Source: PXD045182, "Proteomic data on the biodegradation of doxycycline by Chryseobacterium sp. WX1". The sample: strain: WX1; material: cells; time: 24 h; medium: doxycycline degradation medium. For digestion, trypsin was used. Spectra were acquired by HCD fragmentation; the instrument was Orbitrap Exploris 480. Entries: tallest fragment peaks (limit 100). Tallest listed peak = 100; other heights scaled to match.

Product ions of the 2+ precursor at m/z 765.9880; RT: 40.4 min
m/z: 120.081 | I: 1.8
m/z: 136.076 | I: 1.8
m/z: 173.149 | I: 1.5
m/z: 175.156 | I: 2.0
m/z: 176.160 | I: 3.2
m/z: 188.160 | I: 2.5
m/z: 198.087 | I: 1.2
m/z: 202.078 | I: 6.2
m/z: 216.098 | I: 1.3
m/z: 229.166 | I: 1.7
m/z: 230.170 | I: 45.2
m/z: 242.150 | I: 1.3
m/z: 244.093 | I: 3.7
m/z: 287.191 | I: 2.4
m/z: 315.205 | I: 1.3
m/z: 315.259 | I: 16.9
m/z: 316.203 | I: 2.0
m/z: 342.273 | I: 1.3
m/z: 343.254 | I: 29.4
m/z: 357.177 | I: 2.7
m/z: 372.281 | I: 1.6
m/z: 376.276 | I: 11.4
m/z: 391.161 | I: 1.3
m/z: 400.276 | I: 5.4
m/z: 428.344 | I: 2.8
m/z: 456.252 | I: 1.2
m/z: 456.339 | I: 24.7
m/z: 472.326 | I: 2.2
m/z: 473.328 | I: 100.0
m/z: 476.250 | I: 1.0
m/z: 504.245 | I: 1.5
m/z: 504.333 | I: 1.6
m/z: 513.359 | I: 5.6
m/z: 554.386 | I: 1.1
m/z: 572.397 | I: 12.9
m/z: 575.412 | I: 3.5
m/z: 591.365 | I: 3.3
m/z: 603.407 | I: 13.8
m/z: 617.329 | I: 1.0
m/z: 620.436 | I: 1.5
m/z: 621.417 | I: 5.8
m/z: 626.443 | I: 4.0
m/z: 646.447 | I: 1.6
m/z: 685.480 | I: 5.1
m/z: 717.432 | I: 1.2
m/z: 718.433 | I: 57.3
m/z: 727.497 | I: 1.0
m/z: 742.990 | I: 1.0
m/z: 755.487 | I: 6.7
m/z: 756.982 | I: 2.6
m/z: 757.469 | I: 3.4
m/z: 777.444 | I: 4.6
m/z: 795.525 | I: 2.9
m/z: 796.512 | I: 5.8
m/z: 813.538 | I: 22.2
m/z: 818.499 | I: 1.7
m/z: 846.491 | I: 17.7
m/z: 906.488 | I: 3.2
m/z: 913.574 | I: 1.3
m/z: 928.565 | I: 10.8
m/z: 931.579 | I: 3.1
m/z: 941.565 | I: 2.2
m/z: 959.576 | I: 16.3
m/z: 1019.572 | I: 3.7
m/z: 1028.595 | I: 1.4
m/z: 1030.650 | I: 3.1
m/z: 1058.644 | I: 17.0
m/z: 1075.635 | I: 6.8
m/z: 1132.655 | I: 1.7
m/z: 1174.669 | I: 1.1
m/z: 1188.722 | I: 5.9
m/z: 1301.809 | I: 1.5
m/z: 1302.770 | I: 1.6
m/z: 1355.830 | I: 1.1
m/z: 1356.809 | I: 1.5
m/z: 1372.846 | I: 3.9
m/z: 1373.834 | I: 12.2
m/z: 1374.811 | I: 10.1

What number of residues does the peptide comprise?
9 residues in total.

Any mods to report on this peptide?
Yes. To report: a TMT 6/10/11-plex tag on the N-terminus, deamidation on N4 and a TMT 6/10/11-plex tag on K9.

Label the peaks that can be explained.
376.28 y1 | 473.33 y2 | 572.40 y3 | 685.48 y4 | 813.54 y5 | 928.57 y6 | 1075.64 y7 | 1188.72 y8 | 343.25 b1 | 456.34 b2 | 603.41 b3 | 718.43 b4 | 846.49 b5 | 959.58 b6 | 1058.64 b7 | 554.39 y3-H2O | 796.51 y5-NH3 | 941.57 b6-H2O | 315.26 a1 | 428.34 a2 | 575.41 a3 | 818.50 a5 | 931.58 a6 | 1030.65 a7 | 756.98 parent-H2O++ | 757.47 parent-NH3++ | 216.10 internal-N(deam)Q-CO | 242.15 internal-QI | 244.09 internal-N(deam)Q | 357.18 internal-N(deam)QI | 391.16 internal-FN(deam)Q | 504.25 internal-LFN(deam)Q | 120.08 immonium F | 230.17 whole tag

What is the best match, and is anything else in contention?
(tmt)-ILFN(deam)QIVPK(tmt) (very strong)

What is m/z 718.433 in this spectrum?
At m/z 718.433: b4, corresponding to the first 4 residues (ILFN), charge 1+.